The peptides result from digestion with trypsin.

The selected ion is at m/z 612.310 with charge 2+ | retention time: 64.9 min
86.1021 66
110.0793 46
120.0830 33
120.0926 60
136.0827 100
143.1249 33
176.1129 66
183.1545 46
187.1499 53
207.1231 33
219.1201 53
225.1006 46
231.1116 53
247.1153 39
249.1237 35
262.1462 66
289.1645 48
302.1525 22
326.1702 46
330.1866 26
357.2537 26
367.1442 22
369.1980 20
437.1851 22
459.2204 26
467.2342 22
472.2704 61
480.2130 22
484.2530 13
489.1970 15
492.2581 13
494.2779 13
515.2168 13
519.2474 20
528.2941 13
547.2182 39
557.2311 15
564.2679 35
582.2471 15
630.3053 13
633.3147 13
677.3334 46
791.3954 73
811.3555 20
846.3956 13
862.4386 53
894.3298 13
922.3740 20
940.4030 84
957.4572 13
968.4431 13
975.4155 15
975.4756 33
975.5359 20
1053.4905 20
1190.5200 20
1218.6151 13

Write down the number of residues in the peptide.
Residues: 11.

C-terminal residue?
Arginine, written R.

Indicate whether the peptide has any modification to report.
Yes. To report: carbamidomethylation on C7.

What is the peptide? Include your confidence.
FTLANLC[Carbamidomethyl]ATGR, 99%

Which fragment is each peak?
imm F = 120.0830 | b2-H2O = 231.1116 | b2 = 249.1237 | y5-NH3 = 547.2182 | y5 = 564.2679 | y6 = 677.3334 | y7 = 791.3954 | y8 = 862.4386 | y9-H2O = 957.4572 | y9 = 975.4756

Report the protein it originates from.
Valine--tRNA ligase (valS, P56000, Helicobacter pylori), residues 558 to 568.

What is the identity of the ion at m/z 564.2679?
m/z 564.2679 is due to y5, that is, the last 5 residues (CATGR), charge 1+.